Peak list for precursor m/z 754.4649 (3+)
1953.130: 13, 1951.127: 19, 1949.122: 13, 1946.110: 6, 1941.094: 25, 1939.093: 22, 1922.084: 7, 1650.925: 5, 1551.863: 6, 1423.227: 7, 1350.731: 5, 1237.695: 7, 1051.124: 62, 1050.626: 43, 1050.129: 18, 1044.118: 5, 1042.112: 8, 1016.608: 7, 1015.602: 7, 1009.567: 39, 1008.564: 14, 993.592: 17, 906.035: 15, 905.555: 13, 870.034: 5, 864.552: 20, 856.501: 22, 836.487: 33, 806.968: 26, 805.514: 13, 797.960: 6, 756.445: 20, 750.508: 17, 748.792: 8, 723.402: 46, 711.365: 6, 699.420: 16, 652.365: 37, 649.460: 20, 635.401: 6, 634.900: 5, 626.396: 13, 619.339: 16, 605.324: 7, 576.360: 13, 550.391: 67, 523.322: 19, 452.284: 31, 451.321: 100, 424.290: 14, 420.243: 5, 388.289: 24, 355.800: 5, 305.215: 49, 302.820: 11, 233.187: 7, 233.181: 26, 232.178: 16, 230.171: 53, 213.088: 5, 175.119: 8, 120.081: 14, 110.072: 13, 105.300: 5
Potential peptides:
1) [TMTpro]-FAEALK[TMTpro]ENTVVK[TMTpro] | 0.99
Modifications: a TMTpro tag on the N-terminus, a TMTpro tag on K6 and a TMTpro tag on K12 | Formula: C85[13C]21H176N18[15N]6O28 | Share of listed intensity explained: 53% | Bonds covered: 11 of 11 | Order not shown by the fragments: none
Assignments:
120.081 Imm-F
305.215 whole tag
424.290 a1
451.321 y1
452.284 b1
523.322 b2
550.391 y2
634.900 b6^2
635.401 b6^2+i
649.460 y3
652.365 b3
699.420 b7^2
723.402 b4
748.792 precursor-17^3
750.508 y4
756.445 b8^2
797.960 b9-18^2
805.514 y9^2
806.968 b9^2
836.487 b5
856.501 b10^2
864.552 y5
870.034 y10^2
905.555 y11^2
906.035 b11^2
993.592 y6

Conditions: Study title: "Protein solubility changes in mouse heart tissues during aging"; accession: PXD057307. Organism: Mus musculus. Sample details: material: heart tissue; fraction: 31. The protease here was trypsin. Mass spectrometer Q Exactive HF, fragmentation HCD.